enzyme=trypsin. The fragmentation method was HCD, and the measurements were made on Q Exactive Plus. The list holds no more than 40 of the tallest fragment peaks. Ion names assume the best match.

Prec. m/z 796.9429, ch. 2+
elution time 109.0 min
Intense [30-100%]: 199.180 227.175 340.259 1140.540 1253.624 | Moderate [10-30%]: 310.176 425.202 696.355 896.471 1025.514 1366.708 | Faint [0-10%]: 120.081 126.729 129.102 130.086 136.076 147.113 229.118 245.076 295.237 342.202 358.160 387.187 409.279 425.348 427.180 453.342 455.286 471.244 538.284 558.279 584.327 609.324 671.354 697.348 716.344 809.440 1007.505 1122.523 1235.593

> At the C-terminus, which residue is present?
Lysine (K)

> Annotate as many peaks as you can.
m/z 129.102: y1-H2O
m/z 130.086: y1-NH3
m/z 136.076: imm(Y)
m/z 147.113: y1
m/z 199.180: a2
m/z 227.175: b2
m/z 229.118: internal LD
m/z 245.076: internal DE
m/z 310.176: y2
m/z 340.259: b3
m/z 342.202: internal LLD
m/z 358.160: internal LDE
m/z 387.187: internal SALD
m/z 425.202: y3
m/z 425.348: a4
m/z 453.342: b4
m/z 455.286: internal LLLD
m/z 471.244: internal LLDE
m/z 538.284: y4
m/z 609.324: y5
m/z 696.355: y6
m/z 809.440: y7
m/z 896.471: y8
m/z 1007.505: y9-H2O
m/z 1025.514: y9
m/z 1122.523: y10-H2O
m/z 1140.540: y10
m/z 1253.624: y11
m/z 1366.708: y12

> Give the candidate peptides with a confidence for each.
LLLLDESLSALDYK
Match probability: 0.99

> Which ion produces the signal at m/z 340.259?
The peak at m/z 340.259 belongs to b3, i.e. the first 3 residues (LLL), charge 1+.

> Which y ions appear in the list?
y1, y2, y3, y4, y5, y6, y7, y8, y9, y10, y11 and y12.